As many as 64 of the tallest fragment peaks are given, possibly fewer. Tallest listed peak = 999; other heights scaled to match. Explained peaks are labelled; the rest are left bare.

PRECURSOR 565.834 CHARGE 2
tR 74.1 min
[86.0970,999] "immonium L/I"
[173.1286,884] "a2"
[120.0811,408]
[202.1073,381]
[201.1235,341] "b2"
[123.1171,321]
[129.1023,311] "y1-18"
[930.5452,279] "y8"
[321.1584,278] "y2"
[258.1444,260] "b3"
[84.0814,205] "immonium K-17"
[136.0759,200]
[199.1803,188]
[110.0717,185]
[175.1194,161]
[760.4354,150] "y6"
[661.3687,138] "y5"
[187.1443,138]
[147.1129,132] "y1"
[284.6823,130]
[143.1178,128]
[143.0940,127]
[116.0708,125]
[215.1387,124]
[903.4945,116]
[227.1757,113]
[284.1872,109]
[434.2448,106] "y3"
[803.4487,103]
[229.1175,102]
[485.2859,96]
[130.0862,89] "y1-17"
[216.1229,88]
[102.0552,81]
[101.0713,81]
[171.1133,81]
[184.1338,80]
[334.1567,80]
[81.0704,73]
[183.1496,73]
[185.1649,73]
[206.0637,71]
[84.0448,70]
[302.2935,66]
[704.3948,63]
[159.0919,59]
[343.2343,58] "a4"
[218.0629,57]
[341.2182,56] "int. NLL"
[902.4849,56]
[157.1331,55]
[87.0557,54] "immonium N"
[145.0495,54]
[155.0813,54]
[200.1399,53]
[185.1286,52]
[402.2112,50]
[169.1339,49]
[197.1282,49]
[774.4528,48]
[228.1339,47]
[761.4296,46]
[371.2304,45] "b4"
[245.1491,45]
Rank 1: SLGLVNLLC(pam)K, 0.90
PTMs: propionamide on C9
Theoretical neutral mass: 1129.6529 Da
Intensity explained: 47%
Protein match: Uncharacterized protein (Esi_0000_0251, D8LB55)
Protein positions: 340-349
Observed mass: 1129.653 Da

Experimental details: Species: Ectocarpus siliculosus. The sample: strain: Ec32; material: histones from isolated nuclei; extract: acid-extracted histones, SDS-PAGE gel band, protease digest. enzyme=trypsin. Fragmentation by HCD; spectra measured on Q Exactive HF-X.